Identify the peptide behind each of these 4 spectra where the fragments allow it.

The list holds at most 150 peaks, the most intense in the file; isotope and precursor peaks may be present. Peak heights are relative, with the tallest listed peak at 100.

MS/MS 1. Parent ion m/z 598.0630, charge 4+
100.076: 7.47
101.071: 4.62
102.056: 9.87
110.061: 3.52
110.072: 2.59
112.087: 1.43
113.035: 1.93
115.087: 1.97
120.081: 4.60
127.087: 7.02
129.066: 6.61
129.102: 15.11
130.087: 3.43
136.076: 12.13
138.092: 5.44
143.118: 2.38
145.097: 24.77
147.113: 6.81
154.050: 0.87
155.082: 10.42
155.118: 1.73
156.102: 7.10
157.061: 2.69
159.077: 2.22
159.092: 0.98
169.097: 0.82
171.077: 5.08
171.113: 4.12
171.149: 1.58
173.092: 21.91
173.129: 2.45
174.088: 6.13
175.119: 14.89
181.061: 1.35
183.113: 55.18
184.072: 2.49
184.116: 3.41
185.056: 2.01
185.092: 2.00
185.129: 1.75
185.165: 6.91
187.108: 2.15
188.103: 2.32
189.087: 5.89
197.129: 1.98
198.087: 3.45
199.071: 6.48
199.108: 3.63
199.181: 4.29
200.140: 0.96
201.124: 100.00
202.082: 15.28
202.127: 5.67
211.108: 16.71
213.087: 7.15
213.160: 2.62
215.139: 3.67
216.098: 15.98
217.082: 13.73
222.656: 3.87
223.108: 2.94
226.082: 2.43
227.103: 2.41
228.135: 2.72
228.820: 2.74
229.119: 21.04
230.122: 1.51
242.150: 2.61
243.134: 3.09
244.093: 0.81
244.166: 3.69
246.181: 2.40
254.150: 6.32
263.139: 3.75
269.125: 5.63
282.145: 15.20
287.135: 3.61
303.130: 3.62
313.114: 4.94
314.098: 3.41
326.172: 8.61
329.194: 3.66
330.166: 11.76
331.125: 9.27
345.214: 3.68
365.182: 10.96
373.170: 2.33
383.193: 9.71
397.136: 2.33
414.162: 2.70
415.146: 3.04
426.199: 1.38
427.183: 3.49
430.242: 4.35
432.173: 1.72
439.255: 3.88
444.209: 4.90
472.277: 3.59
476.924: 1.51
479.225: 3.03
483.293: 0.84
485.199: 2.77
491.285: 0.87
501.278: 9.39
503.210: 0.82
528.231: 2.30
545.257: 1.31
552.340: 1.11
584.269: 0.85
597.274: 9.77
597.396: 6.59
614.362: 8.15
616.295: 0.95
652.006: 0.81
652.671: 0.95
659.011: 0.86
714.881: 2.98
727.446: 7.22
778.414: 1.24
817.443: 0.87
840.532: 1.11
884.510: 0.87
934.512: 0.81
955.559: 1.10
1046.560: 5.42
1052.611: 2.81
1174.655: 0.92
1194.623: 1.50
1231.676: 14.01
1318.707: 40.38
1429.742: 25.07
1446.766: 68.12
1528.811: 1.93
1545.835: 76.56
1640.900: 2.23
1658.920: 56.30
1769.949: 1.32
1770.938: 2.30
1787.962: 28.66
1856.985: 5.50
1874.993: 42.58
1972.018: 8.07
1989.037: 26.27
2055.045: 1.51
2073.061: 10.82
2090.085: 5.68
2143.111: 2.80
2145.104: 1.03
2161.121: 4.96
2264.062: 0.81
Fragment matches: 175.119 y1 | 222.656 y3 2+ | 1046.560 y8 | 1174.655 y9 | 1231.676 y10 | 1318.707 y11 | 1446.766 y12 | 1545.835 y13 | 1658.920 y14 | 1787.962 y15 | 1874.993 y16 | 1989.037 y17 | 2090.085 y18 | 2161.121 y19 | 229.119 b2 | 1429.742 y12-NH3 | 714.881 y12-H2O 2+ | 1528.811 y13-NH3 | 1640.900 y14-H2O | 1769.949 y15-H2O | 1770.938 y15-NH3 | 1856.985 y16-H2O | 1972.018 y17-NH3 | 2073.061 y18-NH3 | 2143.111 y19-H2O | 211.108 b2-H2O | 282.145 b3-H2O | 383.193 b4-H2O | 584.269 b6-H2O | 102.056 a1 | 201.124 a2 | 143.118 VA-CO internal | 145.097 AT-CO internal | 155.082 AT-H2O internal | 171.113 VA internal | 173.092 AT internal | 174.088 NS-CO internal | 184.072 NS-H2O internal | 185.165 LV-CO internal | 188.103 TN-CO internal | 189.087 SE-CO internal | 198.087 TN-H2O internal | 199.071 SE-H2O internal | 200.140 VQ-CO internal | 202.082 NS internal | 213.160 LV internal | 215.139 EL-CO internal | 216.098 TN internal | 217.082 SE internal | 228.135 VQ internal | 243.134 EL internal | 269.125 ATN-H2O internal | 287.135 ATN internal | 303.130 TNS internal | 313.114 NSE-H2O internal | 330.166 SEL internal | 331.125 NSE internal | 432.173 TNSE internal | 444.209 NSEL internal | 101.071 imm. Q | 112.087 imm. R-NH3 | 202.127 a2 isotope | 230.122 b2 isotope
Possible peptides:
#1 EVATNSELVQSGKSE[Carbamidomethyl]ISELRR (very low)
#2 EVATNSELVQSGKSEISE[Carbamidomethyl]LRR (very low)
Positional isomers that this scan does not fully resolve.
Precursor neutral mass: 2388.223 Da

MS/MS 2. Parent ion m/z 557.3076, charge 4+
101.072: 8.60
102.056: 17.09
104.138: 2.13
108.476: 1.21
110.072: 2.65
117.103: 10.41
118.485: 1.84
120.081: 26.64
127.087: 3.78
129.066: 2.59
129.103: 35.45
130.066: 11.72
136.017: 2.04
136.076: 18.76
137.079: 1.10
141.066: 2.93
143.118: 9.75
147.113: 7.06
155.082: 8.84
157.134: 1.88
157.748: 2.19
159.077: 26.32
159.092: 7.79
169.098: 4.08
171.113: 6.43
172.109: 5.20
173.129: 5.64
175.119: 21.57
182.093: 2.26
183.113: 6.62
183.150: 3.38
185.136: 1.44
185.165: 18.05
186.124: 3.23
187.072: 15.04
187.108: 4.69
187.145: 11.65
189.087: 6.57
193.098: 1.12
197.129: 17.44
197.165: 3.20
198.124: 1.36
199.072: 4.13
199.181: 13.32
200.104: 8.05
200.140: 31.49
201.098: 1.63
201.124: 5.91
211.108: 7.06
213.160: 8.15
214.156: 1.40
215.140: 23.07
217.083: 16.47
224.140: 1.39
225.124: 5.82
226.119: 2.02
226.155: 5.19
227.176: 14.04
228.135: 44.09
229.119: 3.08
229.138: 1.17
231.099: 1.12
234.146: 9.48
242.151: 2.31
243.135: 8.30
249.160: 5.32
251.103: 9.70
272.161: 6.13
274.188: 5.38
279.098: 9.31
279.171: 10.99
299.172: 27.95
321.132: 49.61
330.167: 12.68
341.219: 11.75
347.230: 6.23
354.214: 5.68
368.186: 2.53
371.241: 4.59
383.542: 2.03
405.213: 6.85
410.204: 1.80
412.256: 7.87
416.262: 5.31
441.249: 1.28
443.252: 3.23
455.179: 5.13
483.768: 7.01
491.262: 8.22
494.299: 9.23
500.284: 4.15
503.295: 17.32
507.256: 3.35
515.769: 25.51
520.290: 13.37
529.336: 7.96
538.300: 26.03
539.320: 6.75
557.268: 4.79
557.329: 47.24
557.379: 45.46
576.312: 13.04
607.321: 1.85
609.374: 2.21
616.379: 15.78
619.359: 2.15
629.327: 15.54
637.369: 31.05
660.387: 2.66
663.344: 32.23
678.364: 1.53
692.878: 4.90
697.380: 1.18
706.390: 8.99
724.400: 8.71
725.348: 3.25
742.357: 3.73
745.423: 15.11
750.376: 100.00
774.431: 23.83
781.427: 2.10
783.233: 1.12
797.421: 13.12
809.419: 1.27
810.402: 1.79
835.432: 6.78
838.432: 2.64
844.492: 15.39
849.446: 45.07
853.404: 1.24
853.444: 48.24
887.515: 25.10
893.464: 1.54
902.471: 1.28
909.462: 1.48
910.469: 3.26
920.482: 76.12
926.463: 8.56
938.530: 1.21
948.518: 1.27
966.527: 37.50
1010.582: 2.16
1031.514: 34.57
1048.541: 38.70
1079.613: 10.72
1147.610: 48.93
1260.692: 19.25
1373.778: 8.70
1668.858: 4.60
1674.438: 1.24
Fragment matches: 175.119 y1 | 576.312 y4 | 663.344 y5 | 750.376 y6 | 849.446 y7 | 920.482 y8 | 1048.541 y9 | 1147.610 y10 | 1260.692 y11 | 1373.778 y12 | 226.155 b2 | 354.214 b4 | 538.300 b6 | 637.369 b7 | 724.400 b8 | 853.444 b9 | 966.527 b10 | 483.768 b10 2+ | 1079.613 b11 | 902.471 y8-H2O | 1031.514 y9-NH3 | 515.769 y9-H2O 2+ | 169.098 b4-NH3 2+ | 520.290 b6-H2O | 619.359 b7-H2O | 706.390 b8-H2O | 835.432 b9-H2O | 948.518 b10-H2O | 609.374 a7 | 938.530 a10 | 127.087 GP-CO internal | 129.066 AG internal | 143.118 AV-CO internal | 155.082 GP internal | 171.113 AV internal | 172.109 QA-CO internal | 185.165 IV-CO internal | 187.108 SV internal | 189.087 SE-CO internal | 199.072 SE-H2O internal | 199.181 LI-CO internal | 200.104 QA internal | 200.140 VQ-CO internal | 213.160 IV internal | 215.140 EL-CO internal | 217.083 SE internal | 225.124 EL-H2O internal | 226.119 PAG internal | 227.176 LI internal | 228.135 VQ internal | 243.135 EL internal | 299.172 VQA internal | 330.167 SEL internal | 341.219 IVQ internal | 410.204 PAGPS internal | 412.256 IVQA internal | 443.252 SELI internal | 101.072 imm. Q | 102.056 imm. E | 229.138 VQ internal isotope
Possible peptides:
#1 KPAGPSVSELIVQAVSSSK[Carbamidomethyl]ER (low)
#2 KPAGPSVSELIVQAVSSSKE[Carbamidomethyl]R (very low)
Positional isomers that this scan does not fully resolve.
Precursor neutral mass: 2225.201 Da

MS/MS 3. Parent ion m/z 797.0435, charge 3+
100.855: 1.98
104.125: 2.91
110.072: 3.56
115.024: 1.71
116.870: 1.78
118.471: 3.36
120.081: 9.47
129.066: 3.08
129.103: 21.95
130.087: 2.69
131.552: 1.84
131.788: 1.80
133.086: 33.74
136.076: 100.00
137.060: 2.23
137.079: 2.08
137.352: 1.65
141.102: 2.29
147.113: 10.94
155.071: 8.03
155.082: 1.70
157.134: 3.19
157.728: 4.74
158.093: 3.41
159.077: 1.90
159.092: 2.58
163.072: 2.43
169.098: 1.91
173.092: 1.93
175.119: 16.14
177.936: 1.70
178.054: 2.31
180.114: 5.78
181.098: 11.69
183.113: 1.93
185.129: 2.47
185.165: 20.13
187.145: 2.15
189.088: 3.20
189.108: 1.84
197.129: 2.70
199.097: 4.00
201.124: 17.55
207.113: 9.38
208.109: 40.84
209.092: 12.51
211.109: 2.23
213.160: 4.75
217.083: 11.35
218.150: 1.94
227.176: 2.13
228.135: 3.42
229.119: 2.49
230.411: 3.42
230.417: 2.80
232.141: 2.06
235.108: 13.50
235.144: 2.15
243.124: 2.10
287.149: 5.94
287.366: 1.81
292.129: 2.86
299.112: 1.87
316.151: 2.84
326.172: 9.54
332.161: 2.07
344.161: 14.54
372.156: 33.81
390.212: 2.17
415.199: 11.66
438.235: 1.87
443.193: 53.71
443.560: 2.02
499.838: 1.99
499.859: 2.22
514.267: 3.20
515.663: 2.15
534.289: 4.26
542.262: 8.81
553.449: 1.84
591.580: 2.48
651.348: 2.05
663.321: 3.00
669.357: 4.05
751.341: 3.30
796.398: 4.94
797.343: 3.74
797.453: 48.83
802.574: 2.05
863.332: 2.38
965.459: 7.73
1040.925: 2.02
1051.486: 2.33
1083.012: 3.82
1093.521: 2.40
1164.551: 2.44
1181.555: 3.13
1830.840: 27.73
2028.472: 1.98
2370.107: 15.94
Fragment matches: 175.119 y1 | 232.141 y2 | 390.212 y4 | 663.321 y6 | 332.161 y6 2+ | 1051.486 y10 | 751.341 y14 2+ | 1830.840 y17 | 965.459 y18 2+ | 158.093 y1-NH3 | 208.109 b2-H2O | 209.092 b2-NH3 | 372.156 b3-NH3 | 443.193 b4-NH3 | 542.262 b5-NH3 | 129.066 AG internal | 157.134 LA-CO internal | 159.077 SA internal | 185.129 LA internal | 189.088 TS internal | 207.113 YA-CO internal | 217.083 SE internal | 235.108 YA internal | 316.151 VSE internal | 110.072 imm. H | 136.076 imm. Y | 159.092 imm. W | 137.079 imm. Y isotope
Possible peptides:
#1 QPYAVSELAGH[Carbamidomethyl]QTSAESWGTGR (very low)
Precursor neutral mass: 2388.109 Da

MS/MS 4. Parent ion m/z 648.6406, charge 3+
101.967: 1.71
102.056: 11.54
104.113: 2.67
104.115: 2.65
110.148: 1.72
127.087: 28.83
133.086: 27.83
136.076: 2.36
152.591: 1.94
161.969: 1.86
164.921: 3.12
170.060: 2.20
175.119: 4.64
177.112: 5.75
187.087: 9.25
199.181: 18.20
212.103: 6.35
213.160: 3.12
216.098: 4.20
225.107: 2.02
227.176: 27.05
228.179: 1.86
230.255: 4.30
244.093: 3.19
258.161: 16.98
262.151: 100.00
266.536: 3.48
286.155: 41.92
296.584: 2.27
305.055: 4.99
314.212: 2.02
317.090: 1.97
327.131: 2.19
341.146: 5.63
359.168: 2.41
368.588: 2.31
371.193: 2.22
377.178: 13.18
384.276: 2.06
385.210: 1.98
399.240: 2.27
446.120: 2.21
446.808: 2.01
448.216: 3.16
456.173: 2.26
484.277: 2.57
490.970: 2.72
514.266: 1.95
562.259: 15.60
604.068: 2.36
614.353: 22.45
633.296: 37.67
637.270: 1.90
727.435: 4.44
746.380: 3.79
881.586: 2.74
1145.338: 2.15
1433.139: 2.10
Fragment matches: 175.119 y1 | 262.151 y2 | 377.178 y3 | 448.216 y4 | 562.259 y5 | 633.296 y6 | 746.380 y7 | 286.155 b2 | 399.240 b3 | 514.266 b4 | 359.168 y3-H2O | 216.098 y4-NH3 2+ | 258.161 a2 | 212.103 PN internal | 244.093 NE internal | 327.131 DPN internal | 341.146 PNE internal | 456.173 DPNE internal | 102.056 imm. E
Possible peptides:
#1 VWLDPNETNEIANAN[Deamidated]SR (very high)
Molecular formula: C82H126N24O31
Monoisotopic mass: 1942.9021 Da
Matched intensity: 56%
Backbone bonds with an ion: 10 of 16
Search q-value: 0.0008
Precursor neutral mass: 1942.900 Da
Order taken from the database: V1-W2, P5-E10

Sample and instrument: Derived from Mus musculus. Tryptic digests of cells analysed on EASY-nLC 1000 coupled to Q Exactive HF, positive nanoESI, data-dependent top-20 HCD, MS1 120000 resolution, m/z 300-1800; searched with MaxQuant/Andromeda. The proteins underwent trypsin digestion. Source instrument: Q Exactive HF. Fragment peaks have been charge-reduced to 1+ wherever their charge could be determined.